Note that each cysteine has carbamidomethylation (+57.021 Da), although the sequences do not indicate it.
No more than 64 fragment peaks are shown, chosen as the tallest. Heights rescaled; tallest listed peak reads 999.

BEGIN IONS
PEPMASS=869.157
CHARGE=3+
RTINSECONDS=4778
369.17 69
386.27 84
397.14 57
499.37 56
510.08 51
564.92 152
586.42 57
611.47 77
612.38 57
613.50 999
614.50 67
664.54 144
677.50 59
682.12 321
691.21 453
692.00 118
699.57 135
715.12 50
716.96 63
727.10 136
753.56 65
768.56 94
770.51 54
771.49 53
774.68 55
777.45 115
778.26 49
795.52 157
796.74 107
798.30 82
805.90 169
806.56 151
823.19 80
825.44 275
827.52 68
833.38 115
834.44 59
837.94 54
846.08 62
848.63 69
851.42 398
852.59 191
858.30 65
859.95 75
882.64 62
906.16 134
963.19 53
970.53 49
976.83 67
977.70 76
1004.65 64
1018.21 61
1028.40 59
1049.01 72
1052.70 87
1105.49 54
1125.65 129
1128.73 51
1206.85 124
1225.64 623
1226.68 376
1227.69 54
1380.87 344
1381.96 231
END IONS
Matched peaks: 1128.73 y12 | 564.92 y12^2+ | 1225.64 y13 +P | 613.50 y13^2+ | 727.10 y15^2+ +AR | 805.90 y17^2+ +GT | 906.16 y19^2+ +SL | 699.57 y22^3+ +TAI | 397.14 b4 | 795.52 b8 | 882.64 b9 +S | 1052.70 b11 +LG | 1380.87 b14 +TAR | 768.56 y16-H2O^2+ | 977.70 b10-H2O | 682.12 b14-H2O^2+ | 827.52 b17-H2O^2+ | 1125.65 a12 | 691.21 b14^2+ or y14^2+ | 777.45 y16^2+ or b8-H2O | 1226.68 y13 iso1 | 1381.96 b14 iso1
First choice: [+27.9949]-IALALTAISLGTARPPPSMSAAGLAAR
ID confidence: toss-up
Precursor neutral mass: 2604.449 Da

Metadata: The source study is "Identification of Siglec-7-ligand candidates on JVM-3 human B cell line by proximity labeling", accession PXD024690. The biological source of the sample is Homo sapiens. Recorded for this sample: strain: JVM-3; material: cells; treatment: Siglec-7(R124A)-Fc binding-deficient control bait; extract: streptavidin pull-down of proximity-biotinylated proteins. The peptides come from proteins digested with trypsin. How were the spectra acquired? On LTQ Orbitrap Elite, using CID. MS2 resolution: low (0.5 m/z tolerance).